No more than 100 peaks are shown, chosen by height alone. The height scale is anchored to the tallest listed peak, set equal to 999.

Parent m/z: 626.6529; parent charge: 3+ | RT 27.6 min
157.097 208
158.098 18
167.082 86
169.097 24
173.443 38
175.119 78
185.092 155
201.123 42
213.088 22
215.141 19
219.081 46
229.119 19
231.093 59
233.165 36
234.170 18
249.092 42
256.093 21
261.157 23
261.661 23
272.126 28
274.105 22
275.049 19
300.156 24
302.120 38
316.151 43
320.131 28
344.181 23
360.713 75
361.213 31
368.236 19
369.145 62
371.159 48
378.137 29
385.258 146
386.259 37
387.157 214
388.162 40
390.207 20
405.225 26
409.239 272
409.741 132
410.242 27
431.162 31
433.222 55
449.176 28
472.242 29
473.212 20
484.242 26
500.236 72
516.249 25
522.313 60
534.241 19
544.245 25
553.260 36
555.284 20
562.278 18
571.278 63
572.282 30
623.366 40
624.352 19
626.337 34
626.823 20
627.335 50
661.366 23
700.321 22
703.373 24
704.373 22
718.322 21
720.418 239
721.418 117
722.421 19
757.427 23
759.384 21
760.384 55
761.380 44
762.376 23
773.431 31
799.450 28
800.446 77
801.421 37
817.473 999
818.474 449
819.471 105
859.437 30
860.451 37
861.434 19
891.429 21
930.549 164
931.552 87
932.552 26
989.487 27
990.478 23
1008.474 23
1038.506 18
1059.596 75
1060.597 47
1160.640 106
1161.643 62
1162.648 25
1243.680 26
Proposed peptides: {"(ac)-AASDIAM(ox)TELPPTHPIR": "probable, 85%"}
Calculated mass: 1876.9353 Da
Precursor error: +0.8 ppm
Share of listed intensity explained: 80%
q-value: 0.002
Protein's organism: Mus musculus
Observed mass: 1876.937 Da
Stretches of unproven order: A1-A2, P15-I16
Fragment annotation: a2 157.097; b2-H2O 167.082; y1 175.119; b2 185.092; internal-DI-CO 201.123; internal-AM(ox) 219.081; internal-DI 229.119; internal-M(ox)T 249.092; internal-ASD-H2O 256.093; b3 272.126; internal-ASD 274.105; internal-DIA 300.156; internal-AM(ox)T-H2O 302.120; internal-SDI 316.151; internal-AM(ox)T 320.131; internal-TEL 344.181; y6++ 360.713; y6++ iso1 361.213; y3-NH3 368.236; b4-H2O 369.145; internal-M(ox)TE 378.137; y3 385.258; y3 iso1 386.259; b4 387.157; b4 iso1 388.162; y7++ 409.239; y7++ iso1 409.741; y7++ iso2 410.242; internal-PPTH 433.222; a5 472.242; b5 500.236; y4 522.313; b6-H2O 553.260; b6 571.278; b6 iso1 572.282; y5 623.366; b7 718.322; y6 720.418; y6 iso1 721.418; y6 iso2 722.421; y7-H2O 799.450; y7-NH3 800.446; y7 817.473; y7 iso1 818.474; y7 iso2 819.471; y8 930.549; y8 iso1 931.552; y8 iso2 932.552; y9 1059.596; y9 iso1 1060.597; y10 1160.640; y10 iso1 1161.643; y10 iso2 1162.648; y11-CH4SO 1243.680

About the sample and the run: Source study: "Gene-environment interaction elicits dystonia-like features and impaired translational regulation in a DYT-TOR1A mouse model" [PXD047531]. Organism: Mus musculus. Conditions of this sample: material: cerebral cortex; treatment: naive (no nerve injury); fraction: 5. Peptides were produced with trypsin as the protease. Instrument: Orbitrap Fusion; fragmentation: HCD.